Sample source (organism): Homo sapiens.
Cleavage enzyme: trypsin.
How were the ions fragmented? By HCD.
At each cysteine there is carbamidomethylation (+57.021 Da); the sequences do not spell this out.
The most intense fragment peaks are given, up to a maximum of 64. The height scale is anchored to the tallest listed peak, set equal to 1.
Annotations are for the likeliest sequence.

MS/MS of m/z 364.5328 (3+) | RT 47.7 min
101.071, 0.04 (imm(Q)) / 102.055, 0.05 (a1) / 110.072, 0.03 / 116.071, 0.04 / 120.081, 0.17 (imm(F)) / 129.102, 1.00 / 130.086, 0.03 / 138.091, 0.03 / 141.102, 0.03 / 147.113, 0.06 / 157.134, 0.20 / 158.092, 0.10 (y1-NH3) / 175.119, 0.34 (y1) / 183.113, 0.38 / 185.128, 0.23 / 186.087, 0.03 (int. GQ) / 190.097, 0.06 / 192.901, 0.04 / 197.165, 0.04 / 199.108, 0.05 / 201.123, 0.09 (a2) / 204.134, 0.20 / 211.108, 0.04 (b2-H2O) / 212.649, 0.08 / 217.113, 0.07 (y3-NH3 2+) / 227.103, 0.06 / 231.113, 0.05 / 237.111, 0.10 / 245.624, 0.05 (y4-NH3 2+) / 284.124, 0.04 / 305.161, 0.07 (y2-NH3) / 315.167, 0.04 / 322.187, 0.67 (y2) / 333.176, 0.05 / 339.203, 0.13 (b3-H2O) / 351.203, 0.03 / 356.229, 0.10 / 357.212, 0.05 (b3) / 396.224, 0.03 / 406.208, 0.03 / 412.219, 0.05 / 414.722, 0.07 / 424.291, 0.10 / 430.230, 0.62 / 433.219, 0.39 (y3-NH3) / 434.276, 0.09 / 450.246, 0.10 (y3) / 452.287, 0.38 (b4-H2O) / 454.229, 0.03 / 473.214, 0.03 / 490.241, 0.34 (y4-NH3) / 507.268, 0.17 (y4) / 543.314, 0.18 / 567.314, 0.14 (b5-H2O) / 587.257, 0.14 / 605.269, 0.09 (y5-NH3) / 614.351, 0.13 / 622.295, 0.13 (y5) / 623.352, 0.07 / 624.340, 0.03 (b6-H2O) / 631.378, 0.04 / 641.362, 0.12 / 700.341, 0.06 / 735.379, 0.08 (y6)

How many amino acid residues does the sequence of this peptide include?
Number of residues: 9.

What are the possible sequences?
EVKIDGQFR
Match probability: 99%

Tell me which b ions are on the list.
b3.

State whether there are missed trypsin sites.
Yes; the enzyme missed 1, after K3.

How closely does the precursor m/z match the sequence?
The deviation from the calculated m/z of 364.5330 is -0.5 ppm.